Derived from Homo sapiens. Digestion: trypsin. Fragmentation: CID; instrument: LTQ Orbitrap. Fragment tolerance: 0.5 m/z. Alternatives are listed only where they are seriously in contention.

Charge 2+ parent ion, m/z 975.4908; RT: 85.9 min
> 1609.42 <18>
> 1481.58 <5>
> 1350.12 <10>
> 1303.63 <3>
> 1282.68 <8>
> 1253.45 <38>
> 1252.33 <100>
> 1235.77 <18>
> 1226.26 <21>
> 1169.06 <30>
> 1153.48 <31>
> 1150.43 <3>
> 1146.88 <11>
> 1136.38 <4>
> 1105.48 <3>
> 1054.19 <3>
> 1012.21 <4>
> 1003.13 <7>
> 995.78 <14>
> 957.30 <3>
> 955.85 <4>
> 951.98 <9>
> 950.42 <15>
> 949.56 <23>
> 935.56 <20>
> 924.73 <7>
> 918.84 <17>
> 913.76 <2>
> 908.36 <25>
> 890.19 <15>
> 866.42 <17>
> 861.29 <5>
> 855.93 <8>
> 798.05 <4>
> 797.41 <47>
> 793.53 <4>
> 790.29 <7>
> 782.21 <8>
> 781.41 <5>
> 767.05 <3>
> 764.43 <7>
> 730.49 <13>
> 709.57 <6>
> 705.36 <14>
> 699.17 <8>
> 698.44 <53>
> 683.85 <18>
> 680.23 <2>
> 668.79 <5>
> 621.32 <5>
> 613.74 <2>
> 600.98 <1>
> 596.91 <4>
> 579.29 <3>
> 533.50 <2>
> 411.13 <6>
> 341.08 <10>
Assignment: NIIQQAIDAGEVPSYNAF, 99%
Modified residues: none; Chemical formula: C87H132N22O29; Theoretical neutral mass: 1948.9531 Da; Mass error: +7.2 ppm; Intensity explained: 52%; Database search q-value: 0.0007; Protein's organism: Homo sapiens; Precursor neutral mass: 1948.967 Da; Cleavage: one end was not made by the enzyme; Residues whose order the peaks leave open: N1-I3, Q5-A6, A9-E11, S14-F18
Assignments:
| m/z | ion |
|---|---|
| 600.98 | y5 |
| 698.44 | y6 |
| 797.41 | y7 |
| 1054.19 | y10 |
| 1282.68 | y12 |
| 1481.58 | y14 |
| 1609.42 | y15 |
| 341.08 | b3 |
| 781.41 | b7 |
| 1153.48 | b11 |
| 1252.33 | b12 |
| 680.23 | y6-18 |
| 908.36 | y8-18 |
| 579.29 | b5-18 |
| 764.43 | b7-17 |
| 949.56 | b9-18 |
| 1136.38 | b11-17 |
| 1253.45 | b12 M+1 |